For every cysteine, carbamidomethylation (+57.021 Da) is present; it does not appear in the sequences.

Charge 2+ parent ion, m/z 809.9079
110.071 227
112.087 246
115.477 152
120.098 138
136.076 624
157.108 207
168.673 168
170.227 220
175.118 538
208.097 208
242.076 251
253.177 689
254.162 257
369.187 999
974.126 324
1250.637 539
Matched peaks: {"175.118": "y1", "1250.637": "y12", "254.162": "b2", "369.187": "b3", "157.108": "y1-H2O", "112.087": "imm R-NH3", "136.076": "imm Y"}
Best hit: RPDFIAPGGNAYGQR (uncertain, 60%); else none of these (uncertain, 40%)

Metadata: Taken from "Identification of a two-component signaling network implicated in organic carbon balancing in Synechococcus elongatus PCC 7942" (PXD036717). Material from Synechococcus elongatus PCC 7942 = FACHB-805 was analysed. The study looks for two-component signaling proteins in Synechococcus elongatus PCC 7942 that may sense sugar or energy status, using a strain engineered to export sucrose (CscB-SPS). Proximity labeling with APEX2 fused to RpaA, CikB, ManS or NblS mapped the protein interactors of each factor against the parent strain without the fusion. The runs here are combined search outputs for each bait-versus-control comparison. Recorded for this sample: strain: PCC 7942; material: cells; genotype: sucrose export strain (CscB-SPS); extract: streptavidin-enriched biotinylated proteins; comparison: NblS-APEX2 bait versus parent strain without fusion. The protease used was trypsin. The instrument in this experiment was Q Exactive. Fragments with a clear isotope pattern were recalculated as singly charged ions.